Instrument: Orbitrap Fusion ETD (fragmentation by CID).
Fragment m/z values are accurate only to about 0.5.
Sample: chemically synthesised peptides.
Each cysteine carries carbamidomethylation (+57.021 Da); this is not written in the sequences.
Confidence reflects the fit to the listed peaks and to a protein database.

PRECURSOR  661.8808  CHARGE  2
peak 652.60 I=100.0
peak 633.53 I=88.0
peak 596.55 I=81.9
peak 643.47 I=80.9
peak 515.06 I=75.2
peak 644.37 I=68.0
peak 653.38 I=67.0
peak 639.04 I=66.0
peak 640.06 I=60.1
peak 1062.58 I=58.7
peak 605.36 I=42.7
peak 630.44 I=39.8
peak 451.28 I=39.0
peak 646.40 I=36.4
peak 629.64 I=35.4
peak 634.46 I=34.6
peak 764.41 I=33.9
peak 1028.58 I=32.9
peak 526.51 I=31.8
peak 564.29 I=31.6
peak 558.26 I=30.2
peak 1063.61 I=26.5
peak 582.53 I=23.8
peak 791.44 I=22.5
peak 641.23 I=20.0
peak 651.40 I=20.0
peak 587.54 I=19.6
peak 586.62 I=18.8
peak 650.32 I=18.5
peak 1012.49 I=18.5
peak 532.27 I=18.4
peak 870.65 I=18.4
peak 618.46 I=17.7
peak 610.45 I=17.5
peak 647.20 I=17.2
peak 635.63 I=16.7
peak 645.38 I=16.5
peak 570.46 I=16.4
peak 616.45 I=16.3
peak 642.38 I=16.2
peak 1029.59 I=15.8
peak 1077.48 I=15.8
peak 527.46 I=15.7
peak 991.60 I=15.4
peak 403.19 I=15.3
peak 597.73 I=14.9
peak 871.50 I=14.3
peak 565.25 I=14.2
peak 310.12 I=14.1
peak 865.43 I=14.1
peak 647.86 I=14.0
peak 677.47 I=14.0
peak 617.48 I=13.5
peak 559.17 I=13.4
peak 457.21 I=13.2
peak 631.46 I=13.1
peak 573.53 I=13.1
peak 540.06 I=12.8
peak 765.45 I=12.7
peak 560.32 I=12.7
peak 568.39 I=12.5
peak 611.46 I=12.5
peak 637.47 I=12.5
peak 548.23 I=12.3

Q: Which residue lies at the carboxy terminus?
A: The residue is leucine or isoleucine (L/I).

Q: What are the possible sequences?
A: IM(+15.99)ASLNLLRYL
Conf.: confident, 99%

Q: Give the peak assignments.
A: 652.60 -> precursor-H2O^2, 596.55 -> b10^2 or y10-H2O^2, 1062.58 -> y9, 605.36 -> y10^2, 451.28 -> y3, 646.40 -> b6, 1028.58 -> b9, 564.29 -> y4, 1063.61 -> y9 13C, 791.44 -> y6, 532.27 -> b5, 1029.59 -> b9 13C, 991.60 -> y8, 565.25 -> y4 13C, 677.47 -> y5

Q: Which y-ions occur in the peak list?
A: y3, y4, y5, y6, y8, y9 and y10.

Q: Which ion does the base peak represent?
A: At m/z 652.60 the ion is precursor-H2O^2, which denotes the whole peptide after loss of water.

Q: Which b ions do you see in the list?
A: b5, b6 and b9.